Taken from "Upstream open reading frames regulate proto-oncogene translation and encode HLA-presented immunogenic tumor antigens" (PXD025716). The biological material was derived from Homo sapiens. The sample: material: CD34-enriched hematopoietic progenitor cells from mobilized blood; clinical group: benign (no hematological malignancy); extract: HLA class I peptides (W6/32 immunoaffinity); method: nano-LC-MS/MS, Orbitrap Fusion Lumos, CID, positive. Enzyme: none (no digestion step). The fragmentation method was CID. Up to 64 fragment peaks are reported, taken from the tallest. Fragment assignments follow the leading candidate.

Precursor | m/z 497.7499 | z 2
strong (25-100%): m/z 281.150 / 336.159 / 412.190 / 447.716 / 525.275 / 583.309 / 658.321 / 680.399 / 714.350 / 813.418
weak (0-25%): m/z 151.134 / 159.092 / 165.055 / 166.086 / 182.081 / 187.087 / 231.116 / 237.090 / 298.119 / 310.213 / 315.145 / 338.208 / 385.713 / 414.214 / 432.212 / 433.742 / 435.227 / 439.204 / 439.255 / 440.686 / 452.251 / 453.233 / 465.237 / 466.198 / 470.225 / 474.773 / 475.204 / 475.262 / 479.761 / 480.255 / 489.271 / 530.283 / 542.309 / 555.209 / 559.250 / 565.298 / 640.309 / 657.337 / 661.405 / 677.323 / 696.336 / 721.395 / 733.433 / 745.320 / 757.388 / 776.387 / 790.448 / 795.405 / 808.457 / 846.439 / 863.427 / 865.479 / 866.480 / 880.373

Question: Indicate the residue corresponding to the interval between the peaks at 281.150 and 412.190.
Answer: Observed 131.040, residue mass 131.040, matched to methionine (M).

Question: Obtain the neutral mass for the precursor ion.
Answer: From (m/z − 1.00728) × 2 we get 993.485 Da.

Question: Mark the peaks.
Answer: 182.081 is y1 +Y | 281.150 is y2 +V | 412.190 is y3 +M | 525.275 is y4 +L | 721.395 is y6 +PV | 470.225 is b5 | 583.309 is b6 +L | 714.350 is b7 +M | 813.418 is b8 +V | 565.298 is b6-H2O | 696.336 is b7-H2O | 795.405 is b8-H2O | 310.213 is PVL internal

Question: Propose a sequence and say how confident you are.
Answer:
- ADSPVLMVY [secure]

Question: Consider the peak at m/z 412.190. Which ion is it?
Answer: The ion observed at m/z 412.190 is y3. It represents the last 3 residues (MVY), charge 1+.

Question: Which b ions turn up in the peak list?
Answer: b5, b6, b7 and b8.